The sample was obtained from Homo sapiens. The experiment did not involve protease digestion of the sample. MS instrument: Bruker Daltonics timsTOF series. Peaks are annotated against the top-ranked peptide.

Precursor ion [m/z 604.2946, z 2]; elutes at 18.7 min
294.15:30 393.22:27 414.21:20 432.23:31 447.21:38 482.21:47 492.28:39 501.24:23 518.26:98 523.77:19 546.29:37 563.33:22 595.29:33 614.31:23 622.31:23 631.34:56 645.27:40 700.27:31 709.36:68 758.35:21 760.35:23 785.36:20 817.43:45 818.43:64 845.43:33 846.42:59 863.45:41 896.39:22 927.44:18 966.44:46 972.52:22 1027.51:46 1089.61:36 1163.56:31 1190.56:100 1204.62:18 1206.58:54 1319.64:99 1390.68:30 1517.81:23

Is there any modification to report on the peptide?
No, none.

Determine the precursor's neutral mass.
Neutral mass: 1206.575 Da; formula: (m/z − 1.00728) × 2.

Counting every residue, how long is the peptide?
Residue count: 9.

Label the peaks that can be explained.
482.21 = y3; 645.27 = y4; 758.35 = y5; 966.44 = y7; 563.33 = b5; 863.45 = b7; 432.23 = b7(2+); 546.29 = b5-17; 709.36 = b6-17; 845.43 = b7-18; 846.42 = b7-17; 595.29 = prec-18(2+); 414.21 = int HIY

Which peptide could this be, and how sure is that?
QLAHIYHYY
Probability: 99%

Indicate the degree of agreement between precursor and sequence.
Theoretical m/z = 604.2984, thus error = -6.2 ppm.

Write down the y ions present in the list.
y3, y4, y5 and y7.

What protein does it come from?
Structural maintenance of chromosomes flexible hinge domain-containing protein 1 (SMCHD1, A6NHR9), residues 345 to 353.